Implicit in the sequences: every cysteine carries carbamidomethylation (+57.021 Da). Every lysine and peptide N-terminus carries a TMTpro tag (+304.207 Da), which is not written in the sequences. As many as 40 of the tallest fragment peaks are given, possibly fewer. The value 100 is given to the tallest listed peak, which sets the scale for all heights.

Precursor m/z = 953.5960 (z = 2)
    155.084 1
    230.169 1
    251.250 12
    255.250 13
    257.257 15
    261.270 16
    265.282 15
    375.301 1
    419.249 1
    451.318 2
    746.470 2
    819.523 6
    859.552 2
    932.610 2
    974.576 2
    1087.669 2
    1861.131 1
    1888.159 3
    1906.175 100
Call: NLTLIDLPGITK
Chance of being right: 90%
PTMs: only the fixed ones; Formula: C75[13C]14H154N16[15N]4O24; Calculated mass: 1905.1796 Da; Mass error: -1.1 ppm; Explained intensity: 60%; Cleavages seen: 6 of 11; Precursor neutral mass: 1905.177 Da; Stretches of unproven order: L2-L4, P8-T11
Peak identities: y1 451.318 | y5 819.523 | y6 932.610 | b1 419.249 | b4 746.470 | b5 859.552 | b6 974.576 | b7 1087.669 | prec 1906.175

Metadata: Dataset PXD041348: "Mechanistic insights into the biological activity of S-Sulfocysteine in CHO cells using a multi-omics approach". organism=Cricetulus griseus. Digest: trypsin. The experiment used timsTOF Pro as its mass spectrometer.